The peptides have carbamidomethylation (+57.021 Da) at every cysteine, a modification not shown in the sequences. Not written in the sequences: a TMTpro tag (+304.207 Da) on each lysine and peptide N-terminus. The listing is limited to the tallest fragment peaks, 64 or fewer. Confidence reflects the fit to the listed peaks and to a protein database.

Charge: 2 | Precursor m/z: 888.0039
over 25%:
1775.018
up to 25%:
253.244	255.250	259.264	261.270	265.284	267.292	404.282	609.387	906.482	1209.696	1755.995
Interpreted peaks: 609.387 is y3, 404.282 is b1, 906.482 is b7, 1209.696 is y9-H2O, 1775.018 is p
Putative IDs:
1. VSGGTAEFITGK - 0.90
Elemental formula: C67[13C]14H133N15[15N]4O24
Calculated monoisotopic mass: 1774.0122 Da
Precursor error: -10.7 ppm
Intensity explained: 49%
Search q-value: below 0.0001

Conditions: Source species: Cricetulus griseus. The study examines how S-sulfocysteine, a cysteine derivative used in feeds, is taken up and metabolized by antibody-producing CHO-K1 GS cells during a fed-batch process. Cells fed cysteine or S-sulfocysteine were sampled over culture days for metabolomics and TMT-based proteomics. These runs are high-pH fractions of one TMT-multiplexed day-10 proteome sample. The protease used was trypsin. Instrument of acquisition: timsTOF Pro.